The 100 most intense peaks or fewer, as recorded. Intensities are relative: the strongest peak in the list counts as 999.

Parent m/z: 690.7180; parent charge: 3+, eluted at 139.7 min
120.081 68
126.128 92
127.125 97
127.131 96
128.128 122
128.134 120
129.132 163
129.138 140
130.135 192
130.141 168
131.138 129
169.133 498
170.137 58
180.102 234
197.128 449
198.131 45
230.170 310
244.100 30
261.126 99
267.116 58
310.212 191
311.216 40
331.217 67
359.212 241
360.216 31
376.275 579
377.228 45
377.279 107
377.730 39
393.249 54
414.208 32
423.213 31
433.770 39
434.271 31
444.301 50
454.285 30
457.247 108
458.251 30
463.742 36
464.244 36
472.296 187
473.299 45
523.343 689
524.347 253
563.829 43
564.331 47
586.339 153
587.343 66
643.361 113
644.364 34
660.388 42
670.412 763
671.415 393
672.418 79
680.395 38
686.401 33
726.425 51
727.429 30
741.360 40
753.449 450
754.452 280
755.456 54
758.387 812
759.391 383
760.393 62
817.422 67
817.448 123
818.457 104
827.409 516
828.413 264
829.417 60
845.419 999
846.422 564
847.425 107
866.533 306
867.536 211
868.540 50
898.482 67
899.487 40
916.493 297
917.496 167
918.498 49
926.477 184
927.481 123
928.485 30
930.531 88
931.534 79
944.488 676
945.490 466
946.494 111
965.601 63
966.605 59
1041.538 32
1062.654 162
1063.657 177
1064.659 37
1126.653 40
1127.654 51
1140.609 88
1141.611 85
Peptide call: [+229.1629]-EINGDSVPVLM[+15.9949]FFK[+229.1629] (confidence 0.99)
PTMs: a TMT 6/10/11-plex tag on the N-terminus, oxidation on M11 and a TMT 6/10/11-plex tag on K14; Elemental formula: C90[13C]8H154N18[15N]2O26S; Mass error: +2.4 ppm; Bond coverage: 13 of 13; Neutral mass: 2069.132 Da
Peak labels:
b6: 845.419
b5: 758.387
y3: 670.412
y2: 523.343
b7: 944.488
y1: 376.275
b6+i: 846.422
b6-18: 827.409
int. VP-28: 169.133
b7+i: 945.490
y4-64: 753.449
int. VP: 197.128
y3+i: 671.415
b5+i: 759.391
tag ion: 230.170
y5-64: 866.533
a7: 916.493
y4-64+i: 754.452
b6-18+i: 828.413
y2+i: 524.347
b1: 359.212
y5-64+i: 867.536
reporter ion: 130.135
int. PVL: 310.212
b2: 472.296
b7-18: 926.477
y7-64+i: 1063.657
reporter ion: 130.141
a7+i: 917.496
reporter ion: 129.132
y7-64: 1062.654
b3: 586.339
reporter ion: 129.138
reporter ion: 131.138
b7-18+i: 927.481
y4: 817.448
reporter ion: 128.128
reporter ion: 128.134
b4: 643.361
b7+2i: 946.494
int. PVLM[+15.9949]: 457.247
y1+i: 377.279
b6+2i: 847.425
y4+i: 818.457
int. LM[+15.9949]: 261.126
reporter ion: 127.125
reporter ion: 127.131
reporter ion: 126.128
y5: 930.531
b9: 1140.609
b9+i: 1141.611
y5+i: 931.534
y3+2i: 672.418
imm(F): 120.081
a1: 331.217
a6: 817.422
b3+i: 587.343
y6-64: 965.601
b5+2i: 760.393
b6-18+2i: 829.417
y6-64+i: 966.605
int. VP-28+i: 170.137
y4-64+2i: 755.456
y7+i: 1127.654
a2: 444.301
y5-64+2i: 868.540
a7+2i: 918.498
y7^2+i: 564.331
int. VP+i: 198.131
b2+i: 473.299
y7^2: 563.829
y7: 1126.653
int. PVL+i: 311.216
b5-17: 741.360
y7-64+2i: 1064.659
b4+i: 644.364
b8: 1041.538
b1+i: 360.216
b7-18+2i: 928.485
b2-18: 454.285
int. PVLM[+15.9949]+i: 458.251

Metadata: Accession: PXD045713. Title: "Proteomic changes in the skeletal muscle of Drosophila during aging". The sample analysed here came from Drosophila melanogaster. The sample: run type: fraction series; strain: w1118; material: thorax (skeletal muscle), male; mixed conditions: age 1 week and 8 weeks; fraction: 7. Protease: trypsin. MS/MS on Orbitrap Fusion, fragmentation by HCD.